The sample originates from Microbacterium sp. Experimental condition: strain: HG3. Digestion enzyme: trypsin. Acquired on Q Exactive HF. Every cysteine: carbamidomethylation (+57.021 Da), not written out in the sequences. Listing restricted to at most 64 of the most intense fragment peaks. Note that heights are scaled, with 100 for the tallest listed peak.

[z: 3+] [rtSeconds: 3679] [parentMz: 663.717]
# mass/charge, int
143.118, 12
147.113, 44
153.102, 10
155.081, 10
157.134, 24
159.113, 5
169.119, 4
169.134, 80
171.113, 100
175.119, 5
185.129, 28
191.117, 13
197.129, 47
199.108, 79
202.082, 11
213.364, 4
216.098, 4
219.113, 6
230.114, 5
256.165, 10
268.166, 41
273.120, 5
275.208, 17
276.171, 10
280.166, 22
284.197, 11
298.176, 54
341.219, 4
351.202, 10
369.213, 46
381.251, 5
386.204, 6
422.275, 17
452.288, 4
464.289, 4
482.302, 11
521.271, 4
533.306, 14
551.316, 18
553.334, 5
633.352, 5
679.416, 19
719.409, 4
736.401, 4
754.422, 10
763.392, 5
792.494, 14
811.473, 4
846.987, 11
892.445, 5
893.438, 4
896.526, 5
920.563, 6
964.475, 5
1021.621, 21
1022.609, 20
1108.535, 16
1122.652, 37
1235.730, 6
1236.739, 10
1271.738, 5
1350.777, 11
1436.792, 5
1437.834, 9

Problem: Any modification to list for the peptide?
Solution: Modifications to report: none.

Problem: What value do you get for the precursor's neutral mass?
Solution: In daltons, 1988.129, from (m/z − 1.00728) × 3.

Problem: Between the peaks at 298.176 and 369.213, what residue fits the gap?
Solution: For a gap of 71.037, the match is alanine (A), with residue mass 71.037.

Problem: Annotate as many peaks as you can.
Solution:
y1 +K: 147.113
y2 +K: 275.208
y3 +F: 422.275
y4 +E: 551.316
y5 +K: 679.416
y6 +L: 792.494
y7 +Q: 920.563
y8 +T: 1021.621
y9 +T: 1122.652
y10 +L: 1235.730
y12 +SN: 1436.792
b2 +TP: 199.108
b3 +V: 298.176
b4 +A: 369.213
b5 +L: 482.302
b6 +A: 553.334
b8 +SN: 754.422
y4-H2O: 533.306
b3-H2O: 280.166
b4-H2O: 351.202
b5-H2O: 464.289
b8-H2O: 736.401
a2: 171.113
a4: 341.219
internal AL-CO: 157.134
internal PV-CO: 169.134
internal AL: 185.129
internal PV: 197.129
internal SN: 202.082
internal TQ: 230.114
internal ALA: 256.165
internal PVA: 268.166
internal ASN: 273.120
internal FK: 276.171
internal VAL: 284.197
internal PVAL: 381.251
internal LASN: 386.204
internal PVALA: 452.288

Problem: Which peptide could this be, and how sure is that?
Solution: {"TPVALASNLTTQLKEFKK": "99%"}

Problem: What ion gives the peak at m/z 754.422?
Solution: For m/z 754.422, the assignment is b8: the first 8 residues (TPVALASN), charge 1+.

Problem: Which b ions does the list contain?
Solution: b2, b3, b4, b5, b6 and b8.

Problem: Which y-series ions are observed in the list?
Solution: y1, y2, y3, y4, y5, y6, y7, y8, y9, y10 and y12.